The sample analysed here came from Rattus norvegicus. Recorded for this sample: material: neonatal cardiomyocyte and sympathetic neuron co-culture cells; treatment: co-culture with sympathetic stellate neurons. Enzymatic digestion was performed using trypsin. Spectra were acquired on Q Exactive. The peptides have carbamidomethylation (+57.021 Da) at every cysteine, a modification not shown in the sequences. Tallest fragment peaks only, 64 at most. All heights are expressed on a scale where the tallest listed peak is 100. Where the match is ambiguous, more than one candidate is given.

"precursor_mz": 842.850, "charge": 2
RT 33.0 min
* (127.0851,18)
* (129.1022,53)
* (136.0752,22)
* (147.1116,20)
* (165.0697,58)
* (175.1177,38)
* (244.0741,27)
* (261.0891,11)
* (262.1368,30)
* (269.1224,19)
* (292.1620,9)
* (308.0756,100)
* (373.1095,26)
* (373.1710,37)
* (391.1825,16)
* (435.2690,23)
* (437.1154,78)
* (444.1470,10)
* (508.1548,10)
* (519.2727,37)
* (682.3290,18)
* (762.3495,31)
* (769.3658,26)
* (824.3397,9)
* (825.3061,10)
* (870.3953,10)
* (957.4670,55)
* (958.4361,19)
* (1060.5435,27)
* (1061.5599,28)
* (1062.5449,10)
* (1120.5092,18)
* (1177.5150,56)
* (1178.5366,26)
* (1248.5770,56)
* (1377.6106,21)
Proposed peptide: M[Oxidation]CEAGYSTSYKEDK [very likely, 90%]
Chemical formula: C69H105N17O28S2; Theoretical neutral mass: 1683.6756 Da; Matched intensity: 65%; Bonds covered: 11 of 13; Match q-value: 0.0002; Taxon: Rattus norvegicus; Stretches of unproven order: M1-C2, S7-T8
Peak annotations: y1-H2O 129.1022; imm Y 136.0752; y1 147.1116; b2-CH4SO 244.0741; y2 262.1368; internal-YK 292.1620; b2 308.0756; y3-H2O 373.1710; y3 391.1825; b3 437.1154; b4 508.1548; y4 519.2727; y5 682.3290; y6 769.3658; y8 957.4670; y9 1120.5092; y10 1177.5150; y11 1248.5770; y12 1377.6106